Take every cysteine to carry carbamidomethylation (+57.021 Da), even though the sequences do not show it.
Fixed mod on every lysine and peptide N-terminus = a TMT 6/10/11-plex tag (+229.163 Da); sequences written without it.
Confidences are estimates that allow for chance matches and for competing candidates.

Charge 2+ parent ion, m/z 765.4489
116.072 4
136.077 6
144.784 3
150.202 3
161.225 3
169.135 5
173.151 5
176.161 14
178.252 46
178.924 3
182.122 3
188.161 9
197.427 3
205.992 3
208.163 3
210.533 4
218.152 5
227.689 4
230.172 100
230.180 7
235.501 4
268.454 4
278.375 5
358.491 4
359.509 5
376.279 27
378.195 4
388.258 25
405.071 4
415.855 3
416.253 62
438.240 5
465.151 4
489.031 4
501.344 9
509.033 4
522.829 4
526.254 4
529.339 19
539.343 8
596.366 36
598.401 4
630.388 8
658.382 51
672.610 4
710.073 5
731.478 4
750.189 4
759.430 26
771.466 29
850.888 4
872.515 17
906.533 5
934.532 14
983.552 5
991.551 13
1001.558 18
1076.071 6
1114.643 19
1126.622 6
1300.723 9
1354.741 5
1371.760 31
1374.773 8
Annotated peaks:
376.279  y1 +K
539.343  y2 +Y
596.366  y3 +G
759.430  y4 +Y
872.515  y5 +L
1001.558  y6 +E
1114.643  y7 +I
416.253  b1 +W
529.339  b2 +I
658.382  b3 +E
771.466  b4 +L
934.532  b5 +Y
991.551  b6 +G
983.552  y6-H2O
388.258  a1
501.344  a2
630.388  a3
906.533  a5
136.077  Imm-Y
230.172  intact tag
Candidates:
1. WIELYGYK [99%]
Elemental formula: C70[13C]8H114N12[15N]2O17
Monoisotopic mass: 1528.8695 Da
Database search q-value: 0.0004
Organism: Desulfitobacterium hafniense
Measured neutral mass: 1528.883 Da
Residues whose order the peaks leave open: none

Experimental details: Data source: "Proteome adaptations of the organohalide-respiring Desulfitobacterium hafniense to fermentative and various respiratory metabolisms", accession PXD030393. Species sampled: Desulfitobacterium hafniense DCB-2. The sample: strain: DCB-2; material: cells; extract: OFF-Gel peptide fraction; fraction: 06. Proteolysis: trypsin. Instrument: Orbitrap Fusion Lumos, HCD.